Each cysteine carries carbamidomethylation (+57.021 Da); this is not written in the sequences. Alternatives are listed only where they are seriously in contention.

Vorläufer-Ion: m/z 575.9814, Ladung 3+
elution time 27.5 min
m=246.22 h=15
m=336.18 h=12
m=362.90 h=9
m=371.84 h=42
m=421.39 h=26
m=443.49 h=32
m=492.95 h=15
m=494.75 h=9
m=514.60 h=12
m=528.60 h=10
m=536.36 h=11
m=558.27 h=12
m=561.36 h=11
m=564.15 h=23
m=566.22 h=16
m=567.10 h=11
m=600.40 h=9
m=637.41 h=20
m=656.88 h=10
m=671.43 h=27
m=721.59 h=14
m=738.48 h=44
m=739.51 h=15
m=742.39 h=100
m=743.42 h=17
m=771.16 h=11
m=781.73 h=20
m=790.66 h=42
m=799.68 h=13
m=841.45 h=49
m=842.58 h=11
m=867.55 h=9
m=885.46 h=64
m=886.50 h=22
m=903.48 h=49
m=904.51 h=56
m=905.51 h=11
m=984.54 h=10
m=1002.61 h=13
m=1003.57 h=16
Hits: {"SRPSTAAAVFTTNKFK": "99%"}
Chemical formula: C77H124N22O23; Cleavages seen: 8 of 15; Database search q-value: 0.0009; Protein: Arginine biosynthesis bifunctional protein ArgJ, mitochondrial (ARG7, Q04728); Residues: 58-73; Species: Saccharomyces cerevisiae; Residues the ladder does not order: S1-A6, N13-F15
Peak identities: [(336.18, "b7^2"), (362.90, "b8-18^2"), (371.84, "b8^2"), (421.39, "b9^2"), (443.49, "y7^2"), (492.95, "y8^2"), (494.75, "b10^2"), (528.60, "y9^2"), (536.36, "y4"), (564.15, "y10^2"), (600.40, "b6"), (637.41, "y5"), (671.43, "b7"), (738.48, "y6"), (739.51, "y6 M+1"), (742.39, "b8 or y14^2"), (790.66, "b15^2"), (841.45, "b9"), (842.58, "b9 M+1"), (867.55, "y7-18"), (885.46, "y7"), (886.50, "y7 M+1"), (984.54, "y8")]

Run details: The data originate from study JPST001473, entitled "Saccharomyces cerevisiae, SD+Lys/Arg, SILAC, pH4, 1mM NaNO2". Source organism: Saccharomyces cerevisiae. Recorded for this sample: material: whole cells; medium: SD medium pH 4.0 with arginine and lysine; time: 1 h; extract: SDS-PAGE gel slice, trypsin digest; silac mix: light untreated control and heavy 1 mM NaNO2. Protease: trypsin. Instrument = LTQ Orbitrap; fragmentation = CID. The fragment scans are low resolution (about ±0.5 m/z).